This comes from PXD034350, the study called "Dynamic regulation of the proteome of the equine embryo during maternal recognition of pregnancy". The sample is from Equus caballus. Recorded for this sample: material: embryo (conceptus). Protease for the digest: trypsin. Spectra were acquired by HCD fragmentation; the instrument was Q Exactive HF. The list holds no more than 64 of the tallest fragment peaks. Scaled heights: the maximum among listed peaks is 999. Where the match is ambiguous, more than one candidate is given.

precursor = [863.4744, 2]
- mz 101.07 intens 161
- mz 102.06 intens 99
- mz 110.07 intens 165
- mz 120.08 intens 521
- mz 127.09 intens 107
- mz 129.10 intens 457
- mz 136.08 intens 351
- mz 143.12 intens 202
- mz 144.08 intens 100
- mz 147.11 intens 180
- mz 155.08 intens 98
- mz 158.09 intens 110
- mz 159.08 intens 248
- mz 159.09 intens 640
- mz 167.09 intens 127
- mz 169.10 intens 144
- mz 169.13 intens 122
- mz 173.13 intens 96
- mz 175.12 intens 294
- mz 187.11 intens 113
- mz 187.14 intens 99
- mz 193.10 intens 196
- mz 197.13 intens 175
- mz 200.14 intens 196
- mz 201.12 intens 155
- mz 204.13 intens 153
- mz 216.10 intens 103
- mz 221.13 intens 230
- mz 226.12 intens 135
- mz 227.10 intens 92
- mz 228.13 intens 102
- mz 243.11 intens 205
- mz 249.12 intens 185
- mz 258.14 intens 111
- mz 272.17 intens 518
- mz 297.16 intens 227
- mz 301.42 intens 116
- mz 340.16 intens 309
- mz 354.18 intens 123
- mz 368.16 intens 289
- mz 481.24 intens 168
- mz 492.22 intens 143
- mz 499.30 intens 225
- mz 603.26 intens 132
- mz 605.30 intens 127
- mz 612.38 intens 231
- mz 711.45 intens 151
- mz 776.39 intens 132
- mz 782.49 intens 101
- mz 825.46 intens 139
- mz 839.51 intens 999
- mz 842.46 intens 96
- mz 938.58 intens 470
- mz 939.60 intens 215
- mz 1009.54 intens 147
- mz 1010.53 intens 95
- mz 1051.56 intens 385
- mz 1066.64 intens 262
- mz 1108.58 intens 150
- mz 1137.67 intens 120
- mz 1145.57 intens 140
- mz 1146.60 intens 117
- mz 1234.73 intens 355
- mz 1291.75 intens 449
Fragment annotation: y1+ (175.12), y2+ (272.17), y5+ (499.30), y6+ (612.38), y7+ (711.45), y8+ (782.49), y9+ (839.51), y10+ (938.58), y11+ (1066.64), y12+ (1137.67), y13+ (1234.73), y14+ (1291.75), b2+ (249.12), b4+ (492.22), y1-NH3+ (158.09), a2+ (221.13), internal GP-CO (127.09), internal GP (155.08), internal PA (169.10), internal VP-CO (169.13), internal VP (197.13), internal QV-CO (200.14), internal GPA (226.12), internal QV (228.13), internal PAQ (297.16), internal GPAQ (354.18), imm Q (101.07), imm F (120.08), imm W (159.09)
Match: TFWGPAQVGAVLGAVPR (confidence 0.99)
Modified residues: none | Molecular formula: C81H124N22O20 | Calculated mass: 1724.9362 Da | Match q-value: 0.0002